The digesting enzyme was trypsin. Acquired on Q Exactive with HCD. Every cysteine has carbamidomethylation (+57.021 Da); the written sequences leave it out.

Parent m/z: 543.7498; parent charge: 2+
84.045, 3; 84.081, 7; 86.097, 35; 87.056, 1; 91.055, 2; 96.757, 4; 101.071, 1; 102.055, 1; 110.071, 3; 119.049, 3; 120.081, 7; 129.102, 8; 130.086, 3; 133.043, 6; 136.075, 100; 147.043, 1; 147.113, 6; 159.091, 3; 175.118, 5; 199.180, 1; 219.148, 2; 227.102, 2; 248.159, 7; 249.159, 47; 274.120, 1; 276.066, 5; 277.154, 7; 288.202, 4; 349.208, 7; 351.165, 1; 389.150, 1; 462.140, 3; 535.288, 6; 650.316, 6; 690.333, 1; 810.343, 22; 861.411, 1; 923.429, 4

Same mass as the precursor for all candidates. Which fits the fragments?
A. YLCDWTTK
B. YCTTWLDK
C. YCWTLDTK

It's A: YLCDWTTK.

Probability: 0.99
Fragment assignments: 147.113 y1, 248.159 y2, 349.208 y3, 535.288 y4, 650.316 y5, 810.343 y6, 923.429 y7, 277.154 b2, 129.102 y1-H2O, 130.086 y1-NH3, 249.159 a2, 274.120 int(LC), 276.066 int(CD), 389.150 int(LCD), 84.081 imm(K-NH3), 86.097 imm(L/I), 133.043 imm(C(cam)), 136.075 imm(Y), 159.091 imm(W)